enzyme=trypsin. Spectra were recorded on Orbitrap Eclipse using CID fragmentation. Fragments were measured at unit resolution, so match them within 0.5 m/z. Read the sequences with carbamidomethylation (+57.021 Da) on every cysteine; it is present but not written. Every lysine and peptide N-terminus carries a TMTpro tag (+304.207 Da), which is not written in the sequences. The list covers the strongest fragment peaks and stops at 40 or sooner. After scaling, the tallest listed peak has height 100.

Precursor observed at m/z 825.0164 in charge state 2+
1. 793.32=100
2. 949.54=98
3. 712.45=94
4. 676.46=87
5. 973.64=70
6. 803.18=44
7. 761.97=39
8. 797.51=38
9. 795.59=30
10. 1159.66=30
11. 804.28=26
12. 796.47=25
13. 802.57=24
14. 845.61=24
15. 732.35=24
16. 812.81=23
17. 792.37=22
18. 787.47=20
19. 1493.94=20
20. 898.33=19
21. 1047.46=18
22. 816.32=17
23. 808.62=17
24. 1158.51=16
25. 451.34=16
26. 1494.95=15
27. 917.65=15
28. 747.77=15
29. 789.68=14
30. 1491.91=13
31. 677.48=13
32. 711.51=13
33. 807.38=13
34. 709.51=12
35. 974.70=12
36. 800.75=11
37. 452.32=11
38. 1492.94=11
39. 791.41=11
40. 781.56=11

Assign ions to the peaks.
451.34 [y1], 676.46 [y3], 677.48 [y3 iso1], 732.35 [b4], 787.47 [y4-NH3], 816.32 [p-H2O²⁺], 845.61 [b5], 917.65 [y5], 973.64 [b6], 974.70 [b6 iso1]

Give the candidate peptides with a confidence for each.
LNSLLQPQK
How sure: confident

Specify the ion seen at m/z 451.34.
The signal at m/z 451.34 corresponds to y1, namely the last residue (K), charge 1+.